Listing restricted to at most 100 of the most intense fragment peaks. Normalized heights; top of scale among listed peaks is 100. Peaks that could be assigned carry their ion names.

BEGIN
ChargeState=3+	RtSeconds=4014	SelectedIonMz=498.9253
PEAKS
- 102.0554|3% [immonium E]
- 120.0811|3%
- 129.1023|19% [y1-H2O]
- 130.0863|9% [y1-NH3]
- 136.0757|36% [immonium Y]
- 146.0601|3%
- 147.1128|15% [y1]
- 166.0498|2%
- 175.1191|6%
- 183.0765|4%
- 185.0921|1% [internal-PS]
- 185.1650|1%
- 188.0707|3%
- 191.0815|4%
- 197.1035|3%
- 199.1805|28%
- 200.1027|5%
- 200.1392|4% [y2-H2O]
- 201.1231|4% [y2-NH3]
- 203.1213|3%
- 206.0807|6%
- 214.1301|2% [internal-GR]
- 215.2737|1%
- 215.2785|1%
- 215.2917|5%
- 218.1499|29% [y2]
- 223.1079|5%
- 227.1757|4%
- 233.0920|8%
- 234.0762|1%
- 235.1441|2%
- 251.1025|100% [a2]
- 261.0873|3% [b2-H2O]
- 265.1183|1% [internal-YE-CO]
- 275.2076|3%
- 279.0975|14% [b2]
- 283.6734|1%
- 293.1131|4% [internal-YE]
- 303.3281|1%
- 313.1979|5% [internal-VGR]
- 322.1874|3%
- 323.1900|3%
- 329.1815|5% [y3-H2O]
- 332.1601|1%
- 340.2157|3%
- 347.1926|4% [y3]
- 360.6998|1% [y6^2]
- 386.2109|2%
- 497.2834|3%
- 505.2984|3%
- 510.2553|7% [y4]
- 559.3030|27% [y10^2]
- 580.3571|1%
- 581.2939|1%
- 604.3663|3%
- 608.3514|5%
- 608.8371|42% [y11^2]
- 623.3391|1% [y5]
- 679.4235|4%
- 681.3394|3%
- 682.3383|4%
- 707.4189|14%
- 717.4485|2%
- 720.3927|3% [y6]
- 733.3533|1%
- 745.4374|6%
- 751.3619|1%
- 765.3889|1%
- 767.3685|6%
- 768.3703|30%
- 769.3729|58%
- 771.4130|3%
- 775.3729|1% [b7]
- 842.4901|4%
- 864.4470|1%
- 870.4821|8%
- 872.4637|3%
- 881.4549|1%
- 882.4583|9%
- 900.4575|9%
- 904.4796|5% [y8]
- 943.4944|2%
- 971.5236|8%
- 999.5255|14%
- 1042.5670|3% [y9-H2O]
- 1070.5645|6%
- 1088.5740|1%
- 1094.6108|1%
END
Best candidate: DYVGRPSPIYEAK (confidence 0.99)
Molecular formula: C68H103N17O21; Precursor error: +1.8 ppm; Intensity explained: 51%; Cleavages seen: 9 of 12; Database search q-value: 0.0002; Order not shown by the fragments: D1-Y2, G4-R5, P6-S7

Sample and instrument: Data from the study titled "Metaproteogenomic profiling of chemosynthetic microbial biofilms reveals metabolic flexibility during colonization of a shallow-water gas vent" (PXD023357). Experimental condition: organism: microbial mat metagenome (Epsilon- and Gammaproteobacteria); material: filamentous microbial biofilm; setting: shallow-water marine gas vent, about 3 m depth; extract: total protein, Laemmli buffer and urea, in-gel trypsin digest; method: label-free nanoLC-MS/MS, C18, Q Exactive HF, data-dependent acquisition. Protein digestion was performed with trypsin.